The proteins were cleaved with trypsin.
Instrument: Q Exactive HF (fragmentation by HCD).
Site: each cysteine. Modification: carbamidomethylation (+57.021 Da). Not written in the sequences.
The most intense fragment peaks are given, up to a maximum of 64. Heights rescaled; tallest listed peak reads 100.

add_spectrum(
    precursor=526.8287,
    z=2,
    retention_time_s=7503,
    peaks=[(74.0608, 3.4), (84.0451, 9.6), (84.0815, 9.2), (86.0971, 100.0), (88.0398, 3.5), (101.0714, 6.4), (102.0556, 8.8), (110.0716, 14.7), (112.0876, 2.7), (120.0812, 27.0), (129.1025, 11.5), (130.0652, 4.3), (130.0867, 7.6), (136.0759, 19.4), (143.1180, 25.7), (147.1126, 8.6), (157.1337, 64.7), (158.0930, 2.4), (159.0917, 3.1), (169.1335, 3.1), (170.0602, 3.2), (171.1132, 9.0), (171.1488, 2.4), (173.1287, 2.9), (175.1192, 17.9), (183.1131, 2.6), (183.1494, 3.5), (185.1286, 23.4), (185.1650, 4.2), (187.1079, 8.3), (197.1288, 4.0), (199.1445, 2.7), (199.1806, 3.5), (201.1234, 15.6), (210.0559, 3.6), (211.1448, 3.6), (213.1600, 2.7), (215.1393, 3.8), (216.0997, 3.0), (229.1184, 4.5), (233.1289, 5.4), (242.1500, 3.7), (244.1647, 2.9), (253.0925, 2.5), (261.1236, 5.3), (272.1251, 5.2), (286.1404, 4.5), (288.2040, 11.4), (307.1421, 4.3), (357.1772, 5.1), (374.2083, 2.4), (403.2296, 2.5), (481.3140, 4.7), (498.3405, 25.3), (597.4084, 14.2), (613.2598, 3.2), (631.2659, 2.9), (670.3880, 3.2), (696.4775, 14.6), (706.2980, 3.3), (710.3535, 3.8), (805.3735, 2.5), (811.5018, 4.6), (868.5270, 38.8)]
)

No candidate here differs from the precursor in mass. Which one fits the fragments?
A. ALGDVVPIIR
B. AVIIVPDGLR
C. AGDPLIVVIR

A: ALGDVVPIIR. The counts of b and y ions that match are 10 for A, 3 for B and 2 for C.

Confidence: 99%
Fragment matches:
mz,ion
86.0971,imm(L/I)
157.1337,a2
868.5270,y8
143.1180,internal LG-CO
498.3405,y4
185.1286,b2
175.1192,y1
696.4775,y6
597.4084,y5
288.2040,y2
171.1132,internal LG
272.1251,internal GDV
357.1772,b4
481.3140,y4-NH3
811.5018,y7
286.1404,internal LGD
197.1288,internal VP
242.1500,b3
211.1448,internal PI
88.0398,imm(D)
183.1494,internal PI-CO
169.1335,internal VP-CO
112.0876,imm(R-NH3)
199.1445,internal VV
158.0930,y1-NH3
171.1488,internal VV-CO